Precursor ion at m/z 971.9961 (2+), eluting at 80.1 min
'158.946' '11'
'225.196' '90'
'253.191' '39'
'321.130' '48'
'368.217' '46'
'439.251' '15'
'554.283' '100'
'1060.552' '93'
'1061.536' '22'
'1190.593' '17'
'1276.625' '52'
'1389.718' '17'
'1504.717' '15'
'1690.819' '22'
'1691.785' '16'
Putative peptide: [Delta:H(2)C(2)]-LIDADLSEPYSIYVYR
Posterior probability: 0.40
Lower-ranked matches: something else - 0.60
Precursor neutral mass: 1941.978 Da
Matched peaks:
  225.196 a2
  253.191 b2
  368.217 b3
  439.251 b4
  554.283 b5
  1060.552 y8
  1276.625 y10
  1389.718 y11
  1504.717 y12
  1690.819 y14

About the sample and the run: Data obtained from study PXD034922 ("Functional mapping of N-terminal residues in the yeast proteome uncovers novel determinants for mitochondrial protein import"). The specimen is from Saccharomyces cerevisiae. Sample conditions: strain: BY4741; material: cells; genotype: MAK3-protein A tagged; treatment: bait Mak3p (NatC); extract: IgG affinity purification of translating ribosomes (sel-TRAP). Protease: trypsin. Mass spectrometer: Q Exactive. Fragmentation method: HCD.